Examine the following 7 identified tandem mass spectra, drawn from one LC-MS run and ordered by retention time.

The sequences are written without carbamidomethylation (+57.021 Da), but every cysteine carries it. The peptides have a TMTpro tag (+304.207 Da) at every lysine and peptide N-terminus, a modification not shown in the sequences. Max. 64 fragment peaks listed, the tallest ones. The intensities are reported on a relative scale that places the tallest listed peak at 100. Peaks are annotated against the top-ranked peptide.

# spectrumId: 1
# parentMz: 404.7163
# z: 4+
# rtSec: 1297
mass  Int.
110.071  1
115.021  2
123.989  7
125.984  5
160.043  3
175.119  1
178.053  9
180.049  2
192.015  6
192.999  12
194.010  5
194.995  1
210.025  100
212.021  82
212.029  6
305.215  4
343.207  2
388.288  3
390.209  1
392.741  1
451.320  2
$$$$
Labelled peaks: y(1) = 175.119, y(3) = 390.209, b(3)++ = 343.207, b(4)++ = 392.741, H immonium = 110.071, tag ion = 305.215
Best match: SHRVPCGQNTR [90%]
Elemental formula: C59[13C]7H111N23[15N]2O20S
Precursor error: +1.7 ppm
Protein's organism: Mus musculus

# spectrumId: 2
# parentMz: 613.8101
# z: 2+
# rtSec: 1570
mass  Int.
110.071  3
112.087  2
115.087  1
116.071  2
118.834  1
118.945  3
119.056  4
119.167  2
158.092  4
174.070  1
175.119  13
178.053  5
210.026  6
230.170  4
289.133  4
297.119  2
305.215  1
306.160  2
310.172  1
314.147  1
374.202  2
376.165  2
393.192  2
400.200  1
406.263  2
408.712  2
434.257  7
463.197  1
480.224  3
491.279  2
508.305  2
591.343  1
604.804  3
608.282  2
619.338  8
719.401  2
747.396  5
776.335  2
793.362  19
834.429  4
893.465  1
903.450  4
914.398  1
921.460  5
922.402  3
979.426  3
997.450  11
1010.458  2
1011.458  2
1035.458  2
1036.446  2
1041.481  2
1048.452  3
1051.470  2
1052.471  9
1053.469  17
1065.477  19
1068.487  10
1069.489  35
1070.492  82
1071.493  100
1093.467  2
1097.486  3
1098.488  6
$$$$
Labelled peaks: y(1) = 175.119, y(2) = 306.160, y(3) = 393.192, y(4) = 480.224, y(5) = 608.282, y(7) = 793.362, b(1) = 434.257, b(2) = 491.279, b(3) = 619.338, b(4) = 747.396, b(5) = 834.429, b(6) = 921.460, y(1)-NH3 = 158.092, y(2)-NH3 = 289.133, y(3)-NH3 = 376.165, y(4)-NH3 = 463.197, y(7)-NH3 = 776.335, b(6)-H2O = 903.450, a(1) = 406.263, a(3) = 591.343, a(4) = 719.401, a(6) = 893.465, parent-H2O++ = 604.804, int GQQ = 314.147, R-NH3 immonium = 112.087, tag ion = 305.215
Best match: EGQQSSMR [99%]
Elemental formula: C42[13C]7H84N14[15N]2O18S
Precursor error: +0.9 ppm

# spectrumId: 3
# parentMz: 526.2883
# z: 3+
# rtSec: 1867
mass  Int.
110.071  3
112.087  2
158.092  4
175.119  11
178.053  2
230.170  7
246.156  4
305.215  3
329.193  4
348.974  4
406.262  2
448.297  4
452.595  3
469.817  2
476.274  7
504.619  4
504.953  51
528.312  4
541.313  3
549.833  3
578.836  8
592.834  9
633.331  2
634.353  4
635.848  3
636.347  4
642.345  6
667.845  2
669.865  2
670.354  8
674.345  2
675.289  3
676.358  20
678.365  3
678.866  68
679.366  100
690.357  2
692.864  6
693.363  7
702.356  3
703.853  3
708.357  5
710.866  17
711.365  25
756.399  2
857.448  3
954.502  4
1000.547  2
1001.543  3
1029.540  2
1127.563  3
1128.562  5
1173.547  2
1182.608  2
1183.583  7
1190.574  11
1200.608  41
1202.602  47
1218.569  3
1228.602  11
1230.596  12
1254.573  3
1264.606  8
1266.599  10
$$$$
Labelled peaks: y(1) = 175.119, y(2) = 246.156, b(1) = 406.262, b(3)++ = 448.297, b(4)++ = 528.312, b(5)++ = 592.834, y(1)-NH3 = 158.092, y(3)-CH4SO = 329.193, y(6)-CH4SO = 675.289, b(7)-H2O++ = 692.864, b(7)-NH3++ = 693.363, parent-CH4SO+++ = 504.953, R-NH3 immonium = 112.087, tag ion = 305.215
Best match: TKGCEM[Oxidation]AR [90%]
Elemental formula: C52[13C]14H115N15[15N]4O20S2
Precursor error: +4.6 ppm
Protein's organism: Mus musculus

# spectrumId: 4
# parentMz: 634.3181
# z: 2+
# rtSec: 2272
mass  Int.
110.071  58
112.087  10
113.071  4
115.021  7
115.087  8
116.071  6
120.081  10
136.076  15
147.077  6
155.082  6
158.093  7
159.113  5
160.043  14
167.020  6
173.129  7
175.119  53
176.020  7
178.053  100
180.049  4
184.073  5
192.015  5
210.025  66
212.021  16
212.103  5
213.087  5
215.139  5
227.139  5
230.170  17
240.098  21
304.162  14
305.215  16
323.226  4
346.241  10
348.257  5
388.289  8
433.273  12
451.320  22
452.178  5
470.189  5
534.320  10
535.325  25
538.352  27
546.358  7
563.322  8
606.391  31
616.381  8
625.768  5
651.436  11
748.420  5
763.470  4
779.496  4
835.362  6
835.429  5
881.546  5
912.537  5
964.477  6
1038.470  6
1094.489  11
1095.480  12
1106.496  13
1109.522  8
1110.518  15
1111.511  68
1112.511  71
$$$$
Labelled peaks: y(1) = 175.119, y(2) = 304.162, y(6) = 835.362, b(1) = 433.273, b(2) = 546.358, b(4) = 835.429, b(5) = 964.477, y(1)-NH3 = 158.093, R-NH3 immonium = 112.087, tag ion = 305.215
Best match: QLCEEER [90%]
Elemental formula: C45[13C]7H87N13[15N]2O19S
Precursor error: +1.4 ppm
Protein's organism: Mus musculus

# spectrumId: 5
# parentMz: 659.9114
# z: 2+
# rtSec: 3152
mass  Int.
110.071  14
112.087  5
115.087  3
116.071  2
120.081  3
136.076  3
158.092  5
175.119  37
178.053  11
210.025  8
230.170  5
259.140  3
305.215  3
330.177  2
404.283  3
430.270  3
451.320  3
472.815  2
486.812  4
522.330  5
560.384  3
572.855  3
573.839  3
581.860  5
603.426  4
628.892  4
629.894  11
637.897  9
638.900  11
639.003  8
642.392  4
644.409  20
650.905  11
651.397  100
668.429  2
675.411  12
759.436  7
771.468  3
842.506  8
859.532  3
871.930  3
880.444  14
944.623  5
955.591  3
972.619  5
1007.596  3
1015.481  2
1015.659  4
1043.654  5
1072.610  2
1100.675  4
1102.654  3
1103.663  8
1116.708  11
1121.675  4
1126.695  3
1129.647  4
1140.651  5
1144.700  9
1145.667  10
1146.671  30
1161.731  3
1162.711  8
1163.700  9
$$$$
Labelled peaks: y(1) = 175.119, y(6) = 644.409, y(7) = 759.436, b(1) = 404.283, b(2) = 560.384, b(3) = 675.411, b(5) = 859.532, b(5)++ = 430.270, b(6) = 972.619, b(6)++ = 486.812, b(7) = 1043.654, b(7)++ = 522.330, b(8) = 1144.700, b(8)++ = 572.855, y(1)-NH3 = 158.092, y(2)-NH3 = 259.140, y(3)-NH3 = 330.177, b(4)-NH3 = 771.468, b(5)-NH3 = 842.506, b(6)-NH3 = 955.591, b(8)-H2O = 1126.695, a(6) = 944.623, a(7) = 1015.659, a(8) = 1116.708, parent-H2O++ = 650.905, parent-NH3++ = 651.397, R-NH3 immonium = 112.087, tag ion = 305.215
Best match: VRDIAIATR [99%]
Elemental formula: C51[13C]7H104N16[15N]2O16
Precursor error: +2.2 ppm
Protein's organism: Mus musculus

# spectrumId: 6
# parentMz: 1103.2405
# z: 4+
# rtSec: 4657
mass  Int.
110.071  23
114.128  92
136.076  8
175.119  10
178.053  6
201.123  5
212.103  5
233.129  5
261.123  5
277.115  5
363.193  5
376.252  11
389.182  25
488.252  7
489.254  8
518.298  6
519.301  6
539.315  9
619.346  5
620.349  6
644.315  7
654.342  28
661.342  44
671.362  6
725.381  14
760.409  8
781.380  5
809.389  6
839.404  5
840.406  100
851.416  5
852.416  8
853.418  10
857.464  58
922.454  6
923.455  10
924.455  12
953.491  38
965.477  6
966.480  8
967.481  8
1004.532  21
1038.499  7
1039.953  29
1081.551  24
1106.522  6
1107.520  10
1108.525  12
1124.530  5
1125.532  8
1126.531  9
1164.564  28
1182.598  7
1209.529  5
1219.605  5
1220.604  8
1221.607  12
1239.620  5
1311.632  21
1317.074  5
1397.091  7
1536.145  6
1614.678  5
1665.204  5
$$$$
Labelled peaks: y(1) = 175.119, y(5) = 661.342, y(6) = 760.409, y(7) = 857.464, y(8) = 1004.532, y(9) = 1164.564, y(10) = 1311.632, y(17)++ = 1039.953, y(20)++ = 1209.529, y(22)++ = 1317.074, y(23)++ = 1397.091, y(27)++ = 1614.678, y(28)++ = 1665.204, b(1) = 376.252, b(2) = 539.315, b(3) = 654.342, b(4) = 725.381, b(5) = 840.406, b(6) = 953.491, b(7) = 1081.551, b(8) = 1182.598, b(9) = 1239.620, y(5)-NH3 = 644.315, b(9)-H2O = 1221.607, int PN = 212.103, H immonium = 110.071, Y immonium = 136.076
Best match: AYDADLQTGTNYCSQTTHPNGDCSHFCFPVPNFQR [99%]
Elemental formula: C183[13C]7H274N52[15N]2O62S3
Precursor error: +1.0 ppm
Protein's organism: Mus musculus

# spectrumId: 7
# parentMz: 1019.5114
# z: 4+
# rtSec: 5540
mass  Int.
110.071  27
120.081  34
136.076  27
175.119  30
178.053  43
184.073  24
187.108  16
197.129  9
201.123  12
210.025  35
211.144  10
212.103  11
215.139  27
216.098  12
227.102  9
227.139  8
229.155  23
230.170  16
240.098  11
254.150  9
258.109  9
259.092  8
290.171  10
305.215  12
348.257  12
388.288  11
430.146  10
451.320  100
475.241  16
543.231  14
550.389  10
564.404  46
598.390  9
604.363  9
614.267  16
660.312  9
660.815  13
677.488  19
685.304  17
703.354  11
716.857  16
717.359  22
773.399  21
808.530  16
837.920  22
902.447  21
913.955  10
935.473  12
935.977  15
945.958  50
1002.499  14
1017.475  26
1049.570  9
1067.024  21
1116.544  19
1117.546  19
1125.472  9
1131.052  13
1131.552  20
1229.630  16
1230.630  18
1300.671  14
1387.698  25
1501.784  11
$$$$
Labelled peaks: y(1) = 175.119, y(3) = 475.241, y(5) = 703.354, y(7) = 902.447, y(8) = 1017.475, y(9) = 1116.544, y(10) = 1229.630, y(11) = 1300.671, y(12) = 1387.698, b(3) = 604.363, b(9)++ = 660.312, b(10)++ = 716.857, b(11)++ = 773.399, b(12)++ = 837.920, b(14)++ = 945.958, b(15)++ = 1002.499, b(16)++ = 1067.024, b(17)++ = 1131.052, H immonium = 110.071, Y immonium = 136.076, tag ion = 305.215, b(9)++ isotope = 660.815, b(10)++ isotope = 717.359, y(9) isotope = 1117.546, b(17)++ isotope = 1131.552, y(10) isotope = 1230.630
Best match: EVAETSM[Oxidation]HNLLETDIEQVSQLSALVDAQLDYHR [99%]
Elemental formula: C168[13C]7H281N45[15N]2O62S
Precursor error: -0.3 ppm
Protein's organism: Mus musculus

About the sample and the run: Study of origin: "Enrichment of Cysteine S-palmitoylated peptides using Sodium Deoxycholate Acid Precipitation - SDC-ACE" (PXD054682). The study covers Acyrthosiphon pisum and Mus musculus. Carbonate membrane enrichment, NEM blocking of free cysteines, Lys-C/trypsin digestion, TMTpro labelling, SDC acid precipitation, DTT de-palmitoylation and iodoacetamide alkylation, high-pH RP fractionation into 20 fractions; nanoLC C18, Orbitrap Exploris 480, HCD. Recorded for this sample: material: tissue membrane protein fraction (pooled TMT mix of six tissues); tmt channels: kidney, heart, brain, liver, brown adipose tissue, white adipose tissue (2 replicates each), tissue mixture; extract: SDC-ACE enriched de-palmitoylated peptides; method: TMTpro labelling, high pH RP fractionation, Orbitrap Exploris 480, HCD; fraction: high pH fraction 05. The peptides come from proteins digested with trypsin. Precursors were fragmented using HCD.